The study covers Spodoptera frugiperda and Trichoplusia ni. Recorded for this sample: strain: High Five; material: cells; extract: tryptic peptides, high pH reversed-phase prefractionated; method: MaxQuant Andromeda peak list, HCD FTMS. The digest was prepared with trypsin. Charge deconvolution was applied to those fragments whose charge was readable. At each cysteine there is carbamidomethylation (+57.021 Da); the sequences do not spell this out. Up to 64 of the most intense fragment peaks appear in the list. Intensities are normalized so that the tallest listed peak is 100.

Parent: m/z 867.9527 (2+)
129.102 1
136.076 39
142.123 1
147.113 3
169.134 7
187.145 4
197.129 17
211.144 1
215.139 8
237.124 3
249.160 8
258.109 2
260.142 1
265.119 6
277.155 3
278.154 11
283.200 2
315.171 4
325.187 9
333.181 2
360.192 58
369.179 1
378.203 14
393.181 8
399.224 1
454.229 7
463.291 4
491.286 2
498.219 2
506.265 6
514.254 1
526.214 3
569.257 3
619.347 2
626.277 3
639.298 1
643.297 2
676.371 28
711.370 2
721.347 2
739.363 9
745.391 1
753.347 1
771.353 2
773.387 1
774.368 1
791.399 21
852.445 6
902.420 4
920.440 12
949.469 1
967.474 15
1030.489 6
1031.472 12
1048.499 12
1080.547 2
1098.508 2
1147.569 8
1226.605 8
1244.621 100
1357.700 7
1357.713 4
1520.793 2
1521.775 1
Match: ITYLPVQEN(deam)GIIDMK
Confidence: 0.99
Molecular formula: C78H127N17O25S
Theoretical neutral mass: 1733.8910 Da
Error: -0.1 ppm
Bonds covered: 13 of 14
From protein: cysteine desulfurase (LOC113493504, A0A7E5VG99)
Protein positions: 172-186
Species: Trichoplusia ni
Precursor neutral mass: 1733.891 Da
Annotation:
129.10  y1-H2O
136.08  Imm-Y
147.11  y1
187.15  a2
197.13  b2-H2O
211.14  int. LP
215.14  b2
237.12  int. TY-CO
249.16  int. YL-CO
258.11  int. QE
260.14  y2-H2O
265.12  int. TY
277.16  int. YL
278.15  y2
325.19  int. PVQ
360.19  b3-H2O
378.20  b3
393.18  y3
399.22  int. N(deam)GII
454.23  int. PVQE
463.29  a4
491.29  b4
506.27  y4
569.26  int. PVQEN(deam)
619.35  y5
626.28  int. PVQEN(deam)G
676.37  y6
773.39  y7-H2O
774.37  y7-NH3
791.40  y7
920.44  y8
1030.49  y9-H2O
1031.47  y9-NH3
1048.50  y9
1147.57  y10
1226.61  y11-H2O
1244.62  y11
1357.70  y12